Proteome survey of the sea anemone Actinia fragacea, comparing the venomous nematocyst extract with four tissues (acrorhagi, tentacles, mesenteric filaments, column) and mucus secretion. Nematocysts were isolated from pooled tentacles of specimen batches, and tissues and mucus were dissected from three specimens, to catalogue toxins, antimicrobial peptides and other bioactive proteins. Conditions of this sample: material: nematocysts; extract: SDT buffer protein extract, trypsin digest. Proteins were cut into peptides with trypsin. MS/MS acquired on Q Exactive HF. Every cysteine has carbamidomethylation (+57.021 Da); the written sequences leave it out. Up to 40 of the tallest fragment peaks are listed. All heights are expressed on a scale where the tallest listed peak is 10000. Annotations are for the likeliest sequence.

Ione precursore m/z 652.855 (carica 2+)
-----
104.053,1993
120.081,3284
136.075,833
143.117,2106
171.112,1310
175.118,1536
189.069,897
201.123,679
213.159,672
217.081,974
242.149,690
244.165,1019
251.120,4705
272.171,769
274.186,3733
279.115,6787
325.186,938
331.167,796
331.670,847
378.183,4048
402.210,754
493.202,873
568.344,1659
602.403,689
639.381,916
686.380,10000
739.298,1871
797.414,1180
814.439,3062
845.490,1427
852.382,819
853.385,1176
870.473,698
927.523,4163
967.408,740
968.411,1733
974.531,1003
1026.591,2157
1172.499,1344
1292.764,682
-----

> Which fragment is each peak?
175.118: y1+ | 274.186: y2+ | 686.380: y6+ | 814.439: y7+ | 927.523: y8+ | 1026.591: y9+ | 279.115: b2+ | 378.183: b3+ | 797.414: y7-NH3+ | 251.120: a2+ | 201.123: IS internal | 213.159: VL internal | 242.149: LQ internal | 104.053: imm. M | 120.081: imm. F

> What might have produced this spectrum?
MFVLQPISDVR - 99%

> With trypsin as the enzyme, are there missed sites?
None.

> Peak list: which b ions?
b2 and b3.

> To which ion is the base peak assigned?
The peak at m/z 686.380 is assigned to y6+, which represents the last 6 residues (PISDVR), charge 1+.

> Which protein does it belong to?
Prefoldin subunit 1-like (LOC116288564, A0A6P8H4F3, Actinia tenebrosa), residues 67 to 77.